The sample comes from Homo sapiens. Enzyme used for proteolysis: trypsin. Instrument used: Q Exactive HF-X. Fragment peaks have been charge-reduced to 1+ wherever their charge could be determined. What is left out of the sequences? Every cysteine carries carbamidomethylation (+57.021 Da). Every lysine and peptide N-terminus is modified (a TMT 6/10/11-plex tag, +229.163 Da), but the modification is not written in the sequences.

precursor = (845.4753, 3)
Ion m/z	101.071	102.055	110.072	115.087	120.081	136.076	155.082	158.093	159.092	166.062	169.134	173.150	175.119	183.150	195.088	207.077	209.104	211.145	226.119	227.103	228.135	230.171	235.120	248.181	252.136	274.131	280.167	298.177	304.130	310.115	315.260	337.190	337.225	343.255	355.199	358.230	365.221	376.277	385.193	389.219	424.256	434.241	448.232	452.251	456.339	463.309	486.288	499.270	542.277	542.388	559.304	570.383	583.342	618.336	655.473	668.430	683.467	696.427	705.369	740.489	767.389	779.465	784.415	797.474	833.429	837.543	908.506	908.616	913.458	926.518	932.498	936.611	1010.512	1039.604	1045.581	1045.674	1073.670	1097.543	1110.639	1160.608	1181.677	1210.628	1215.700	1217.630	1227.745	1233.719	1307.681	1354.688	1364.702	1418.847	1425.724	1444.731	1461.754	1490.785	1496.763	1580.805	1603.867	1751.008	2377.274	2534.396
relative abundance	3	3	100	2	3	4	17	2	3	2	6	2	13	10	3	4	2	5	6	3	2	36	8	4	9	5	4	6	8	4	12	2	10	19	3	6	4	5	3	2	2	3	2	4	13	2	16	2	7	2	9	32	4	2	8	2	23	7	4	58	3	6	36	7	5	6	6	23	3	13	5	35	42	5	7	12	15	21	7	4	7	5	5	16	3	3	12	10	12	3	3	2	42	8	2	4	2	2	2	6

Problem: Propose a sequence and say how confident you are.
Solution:
* IINLGPVHPGPLSPEPQPMGVR, probability 0.99

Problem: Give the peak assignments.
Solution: 101.071 = Q immonium, 102.055 = E immonium, 110.072 = H immonium, 155.082 = GP internal, 158.093 = y1-NH3+, 175.119 = y1+, 183.150 = PL-CO internal, 211.145 = PL internal, 226.119 = PQ internal, 227.103 = PE internal, 228.135 = IN internal, 230.171 = intact tag, 235.120 = HP internal, 252.136 = PGP internal, 280.167 = PLS-H2O internal, 298.177 = PLS internal, 315.260 = a1+, 343.255 = b1+, 355.199 = GPLS internal, 365.221 = PGPL internal, 385.193 = PMGV internal, 448.232 = y8-H2O++, 452.251 = PGPLS internal, 456.339 = b2+, 542.277 = y5-NH3+, 542.388 = a3+, 559.304 = y5+, 570.383 = b3+, 655.473 = a4+, 683.467 = b4+, 740.489 = b5+, 767.389 = y7-NH3+, 784.415 = y7+, 837.543 = b6+, 908.616 = a7+, 913.458 = y8+, 936.611 = b7+, 1010.512 = y9+, 1045.674 = a8+, 1073.670 = b8+, 1097.543 = y10+, 1210.628 = y11+, 1227.745 = b10+, 1307.681 = y12+, 1364.702 = y13+, 1444.731 = y14-NH3+, 1461.754 = y14+, 1580.805 = y15-H2O+, 1751.008 = b15+

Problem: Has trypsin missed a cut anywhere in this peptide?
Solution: No missed sites.